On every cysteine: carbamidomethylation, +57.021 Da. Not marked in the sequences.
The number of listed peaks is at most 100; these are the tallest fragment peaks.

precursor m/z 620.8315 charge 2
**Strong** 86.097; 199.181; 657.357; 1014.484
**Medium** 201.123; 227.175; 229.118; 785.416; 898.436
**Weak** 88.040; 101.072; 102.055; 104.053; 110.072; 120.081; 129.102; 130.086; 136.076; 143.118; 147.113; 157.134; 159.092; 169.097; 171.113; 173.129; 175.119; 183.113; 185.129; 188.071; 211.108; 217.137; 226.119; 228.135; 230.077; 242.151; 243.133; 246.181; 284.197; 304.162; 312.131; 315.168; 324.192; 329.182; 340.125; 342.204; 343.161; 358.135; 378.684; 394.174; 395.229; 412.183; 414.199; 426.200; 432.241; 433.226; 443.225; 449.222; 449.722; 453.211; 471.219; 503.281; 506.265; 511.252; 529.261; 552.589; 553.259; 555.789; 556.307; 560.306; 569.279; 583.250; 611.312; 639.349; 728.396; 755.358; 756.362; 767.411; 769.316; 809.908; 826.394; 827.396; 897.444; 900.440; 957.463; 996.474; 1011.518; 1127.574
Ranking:
1) LLGGDGAPGAGEVK	99%
Formula: C53H89N15O19
Monoisotopic mass: 1239.6459 Da
Precursor error: +2.0 ppm
Matched intensity: 72%
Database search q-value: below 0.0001
Neutral mass: 1239.648 Da
Order taken from the database: G11-E12
Fragment ions: 86.097 [Imm-L/I]; 88.040 [Imm-D]; 102.055 [Imm-E]; 129.102 [y1-H2O]; 130.086 [y1-NH3]; 143.118 [internal LG-CO]; 147.113 [y1]; 169.097 [internal AP]; 171.113 [internal LG]; 199.181 [a2]; 201.123 [internal EV-CO]; 211.108 [internal EV-H2O]; 226.119 [internal GAP]; 227.175 [b2]; 228.135 [internal LGG]; 229.118 [internal EV]; 230.077 [internal GGD]; 246.181 [y2]; 284.197 [b3]; 329.182 [y7++]; 343.161 [internal LGGD]; 412.183 [internal PGAGE]; 432.241 [y4]; 503.281 [y5]; 511.252 [internal PGAGEV]; 560.306 [y6]; 639.349 [y7-H2O]; 657.357 [y7]; 728.396 [y8]; 767.411 [y9-H2O]; 785.416 [y9]; 900.440 [y10]; 957.463 [y11]; 996.474 [y12-H2O]; 1014.484 [y12]; 1127.574 [y13]

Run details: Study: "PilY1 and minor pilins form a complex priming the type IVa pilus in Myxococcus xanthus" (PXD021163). Source species: Myxococcus xanthus DK 1622. Sample details: strain: DK1622 derivative. The proteins underwent trypsin digestion. What were the spectra measured on? Q Exactive.